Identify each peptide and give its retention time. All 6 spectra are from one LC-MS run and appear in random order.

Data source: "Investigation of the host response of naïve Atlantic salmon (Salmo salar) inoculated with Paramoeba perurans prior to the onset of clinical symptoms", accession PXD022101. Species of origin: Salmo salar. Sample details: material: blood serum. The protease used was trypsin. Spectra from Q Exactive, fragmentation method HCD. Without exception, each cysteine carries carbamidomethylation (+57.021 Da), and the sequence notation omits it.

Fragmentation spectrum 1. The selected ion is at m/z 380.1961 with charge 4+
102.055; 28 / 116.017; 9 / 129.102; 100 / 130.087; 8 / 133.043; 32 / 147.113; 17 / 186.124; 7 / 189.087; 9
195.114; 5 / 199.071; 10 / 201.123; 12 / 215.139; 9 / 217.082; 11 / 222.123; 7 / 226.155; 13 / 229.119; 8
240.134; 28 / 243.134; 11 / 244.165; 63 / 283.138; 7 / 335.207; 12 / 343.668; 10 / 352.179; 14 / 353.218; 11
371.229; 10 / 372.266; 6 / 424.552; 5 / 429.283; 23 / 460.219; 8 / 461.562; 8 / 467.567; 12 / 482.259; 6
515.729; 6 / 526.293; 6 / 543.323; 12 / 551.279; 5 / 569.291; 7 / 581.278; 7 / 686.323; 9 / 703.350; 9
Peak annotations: 147.113 (y1) | 244.165 (y2) | 372.266 (y3) | 429.283 (y4) | 543.323 (y5) | 703.350 (y6) | 352.179 (y6^2) | 460.219 (y8^2) | 581.278 (y10^2) | 229.119 (b2) | 686.323 (b12^2) | 129.102 (y1-H2O) | 130.087 (y1-NH3) | 226.155 (y2-H2O) | 526.293 (y5-NH3) | 343.668 (y6-NH3^2) | 515.729 (y9-H2O^2) | 201.123 (a2) | 353.218 (internal EKL-H2O) | 371.229 (internal EKL) | 102.055 (imm. E) | 133.043 (imm. C(cam))
Candidate peptides:
* VEKLESECNGKPK [99%]
RT: 9.3 min

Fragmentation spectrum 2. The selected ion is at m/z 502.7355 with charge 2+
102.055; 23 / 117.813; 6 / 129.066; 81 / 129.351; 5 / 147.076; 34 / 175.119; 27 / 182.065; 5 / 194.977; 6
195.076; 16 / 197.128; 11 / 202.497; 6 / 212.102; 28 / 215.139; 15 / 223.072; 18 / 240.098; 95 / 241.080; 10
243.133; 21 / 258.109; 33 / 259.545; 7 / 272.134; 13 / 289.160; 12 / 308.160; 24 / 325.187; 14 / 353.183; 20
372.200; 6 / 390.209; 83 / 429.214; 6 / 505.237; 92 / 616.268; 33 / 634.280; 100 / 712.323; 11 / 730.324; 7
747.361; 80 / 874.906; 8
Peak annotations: 175.119 (y1) | 289.160 (y2) | 390.209 (y3) | 505.237 (y4) | 634.280 (y5) | 747.361 (y6) | 258.109 (b2) | 272.134 (y2-NH3) | 372.200 (y3-H2O) | 616.268 (y5-H2O) | 429.214 (y7-H2O^2) | 240.098 (b2-H2O) | 241.080 (b2-NH3) | 353.183 (b3-H2O) | 102.055 (a1) | 215.139 (internal LE-CO) | 243.133 (internal LE)
Candidate peptides:
* EQLEDTNR [99%]
RT: 10.4 min

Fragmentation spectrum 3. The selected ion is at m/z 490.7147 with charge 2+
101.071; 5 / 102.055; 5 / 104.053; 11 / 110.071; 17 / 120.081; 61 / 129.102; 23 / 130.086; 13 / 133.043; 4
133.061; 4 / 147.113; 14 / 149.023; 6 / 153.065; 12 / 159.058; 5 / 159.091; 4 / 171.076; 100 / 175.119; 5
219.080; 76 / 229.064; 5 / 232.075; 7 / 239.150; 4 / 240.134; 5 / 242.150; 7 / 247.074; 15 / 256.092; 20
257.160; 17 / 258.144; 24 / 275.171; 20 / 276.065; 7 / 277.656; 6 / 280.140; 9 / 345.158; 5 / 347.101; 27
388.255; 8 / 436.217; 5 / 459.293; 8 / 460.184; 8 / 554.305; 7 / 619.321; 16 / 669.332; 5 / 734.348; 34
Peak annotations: 147.113 (y1) | 275.171 (y2) | 388.255 (y3) | 459.293 (y4) | 619.321 (y5) | 734.348 (y6) | 247.074 (b2) | 129.102 (y1-H2O) | 130.086 (y1-NH3) | 257.160 (y2-H2O) | 258.144 (y2-NH3) | 229.064 (b2-H2O) | 219.080 (a2) | 345.158 (internal CAI) | 347.101 (internal DCA) | 460.184 (internal DCAI) | 101.071 (imm. Q) | 104.053 (imm. M) | 133.043 (imm. C(cam))
Candidate peptides:
* DMDCAIQK [90%]
RT: 15.6 min

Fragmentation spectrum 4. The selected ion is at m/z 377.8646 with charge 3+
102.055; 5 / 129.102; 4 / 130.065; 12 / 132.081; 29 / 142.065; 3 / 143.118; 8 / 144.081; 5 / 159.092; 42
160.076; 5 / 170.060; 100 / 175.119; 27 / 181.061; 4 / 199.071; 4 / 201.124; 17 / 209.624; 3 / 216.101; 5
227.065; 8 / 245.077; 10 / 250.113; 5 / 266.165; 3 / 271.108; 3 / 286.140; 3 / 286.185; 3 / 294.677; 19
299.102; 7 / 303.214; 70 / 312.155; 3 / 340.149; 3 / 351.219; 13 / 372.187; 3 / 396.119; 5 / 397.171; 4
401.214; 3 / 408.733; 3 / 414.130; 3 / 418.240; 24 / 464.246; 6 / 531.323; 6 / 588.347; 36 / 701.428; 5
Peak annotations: 175.119 (y1) | 303.214 (y2) | 418.240 (y3) | 209.624 (y3^2) | 531.323 (y4) | 266.165 (y4^2) | 588.347 (y5) | 294.677 (y5^2) | 701.428 (y6) | 351.219 (y6^2) | 408.733 (y7^2) | 286.185 (y2-NH3) | 401.214 (y3-NH3) | 464.246 (y8-H2O^2) | 372.187 (prec-NH3^3) | 227.065 (internal ED-H2O) | 245.077 (internal ED) | 286.140 (internal DIG) | 102.055 (imm. E) | 159.092 (imm. W)
Candidate peptides:
* WEDIGLDKR [99%]
RT: 25.4 min

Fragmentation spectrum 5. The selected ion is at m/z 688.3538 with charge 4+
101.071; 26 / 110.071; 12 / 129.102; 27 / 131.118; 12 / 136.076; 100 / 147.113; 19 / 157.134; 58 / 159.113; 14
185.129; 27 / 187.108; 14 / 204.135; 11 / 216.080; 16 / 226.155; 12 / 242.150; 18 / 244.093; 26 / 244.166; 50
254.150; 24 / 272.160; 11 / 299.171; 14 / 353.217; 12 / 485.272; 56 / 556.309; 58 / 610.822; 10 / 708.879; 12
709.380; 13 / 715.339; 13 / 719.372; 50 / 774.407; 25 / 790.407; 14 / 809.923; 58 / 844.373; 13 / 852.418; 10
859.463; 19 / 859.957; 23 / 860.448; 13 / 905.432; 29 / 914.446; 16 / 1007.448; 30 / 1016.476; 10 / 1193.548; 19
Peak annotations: 147.113 (y1) | 244.166 (y2) | 485.272 (y5) | 556.309 (y6) | 719.372 (y7) | 790.407 (y8) | 905.432 (y9) | 242.150 (b2) | 299.171 (b3) | 610.822 (b11^2) | 708.879 (b13^2) | 774.407 (b14^2) | 809.923 (b15^2) | 859.463 (b16^2) | 129.102 (y1-H2O) | 226.155 (y2-H2O) | 1016.476 (y10-NH3) | 244.093 (internal DQ) | 101.071 (imm. Q) | 110.071 (imm. H) | 136.076 (imm. Y) | 709.380 (b13^2 isotope) | 859.957 (b16^2 isotope)
Candidate peptides:
* LQGLKDQVNSHPVMAVQDAYAGPSPK [99%]
RT: 30.0 min

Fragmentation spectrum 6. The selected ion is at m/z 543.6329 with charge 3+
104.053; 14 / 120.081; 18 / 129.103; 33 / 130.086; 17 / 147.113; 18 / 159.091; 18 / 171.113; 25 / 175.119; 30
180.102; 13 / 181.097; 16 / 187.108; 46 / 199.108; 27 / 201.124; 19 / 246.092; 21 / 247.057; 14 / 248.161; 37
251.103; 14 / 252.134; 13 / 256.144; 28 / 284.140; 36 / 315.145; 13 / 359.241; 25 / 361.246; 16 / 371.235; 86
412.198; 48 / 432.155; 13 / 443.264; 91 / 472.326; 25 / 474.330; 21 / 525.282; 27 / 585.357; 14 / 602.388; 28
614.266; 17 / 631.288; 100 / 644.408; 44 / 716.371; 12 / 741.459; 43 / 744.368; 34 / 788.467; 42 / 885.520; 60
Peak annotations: 147.113 (y1) | 248.161 (y2) | 361.246 (y3) | 474.330 (y4) | 602.388 (y5) | 788.467 (y6) | 885.520 (y7) | 443.264 (y7^2) | 631.288 (b6) | 744.368 (b7) | 129.103 (y1-H2O) | 130.086 (y1-NH3) | 585.357 (y5-NH3) | 614.266 (b6-NH3) | 246.092 (internal NM) | 256.144 (internal PW-CO) | 284.140 (internal PW) | 315.145 (internal WQ) | 412.198 (internal PWQ) | 432.155 (internal NMGE) | 525.282 (internal IPWQ) | 104.053 (imm. M) | 159.091 (imm. W)
Candidate peptides:
* KANMGEIPWQLLTK [99%]
RT: 43.6 min